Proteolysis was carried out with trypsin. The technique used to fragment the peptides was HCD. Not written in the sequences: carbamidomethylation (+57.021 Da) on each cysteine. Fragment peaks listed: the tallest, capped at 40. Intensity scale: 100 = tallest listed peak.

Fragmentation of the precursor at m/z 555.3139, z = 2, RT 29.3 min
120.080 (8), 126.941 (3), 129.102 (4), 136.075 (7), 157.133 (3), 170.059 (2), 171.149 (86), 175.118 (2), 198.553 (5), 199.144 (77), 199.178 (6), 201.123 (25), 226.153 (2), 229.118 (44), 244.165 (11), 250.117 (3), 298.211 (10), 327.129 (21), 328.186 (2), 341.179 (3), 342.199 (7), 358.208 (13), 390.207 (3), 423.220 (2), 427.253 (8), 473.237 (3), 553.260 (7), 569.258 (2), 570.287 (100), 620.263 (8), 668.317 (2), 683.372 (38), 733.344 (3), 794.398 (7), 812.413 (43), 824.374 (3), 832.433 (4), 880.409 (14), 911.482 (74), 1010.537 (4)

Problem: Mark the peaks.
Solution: 244.165 -> y2; 358.208 -> y3; 473.237 -> y4; 570.287 -> y5; 683.372 -> y6; 812.413 -> y7; 911.482 -> y8; 1010.537 -> y9; 199.144 -> b2; 298.211 -> b3; 427.253 -> b4; 129.102 -> y1-H2O; 226.153 -> y2-H2O; 341.179 -> y3-NH3; 553.260 -> y5-NH3; 794.398 -> y7-H2O; 171.149 -> a2; 327.129 -> internal PDN; 328.186 -> internal VVE; 342.199 -> internal VEI

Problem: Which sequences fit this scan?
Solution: VVVEIPDNPK (99%)
Likely also present: VEFLDDTNR [z=2] - 175.118 -> y1; 229.118 -> b2; 390.207 -> y3; 620.263 -> y5; 733.344 -> y6; 880.409 -> y7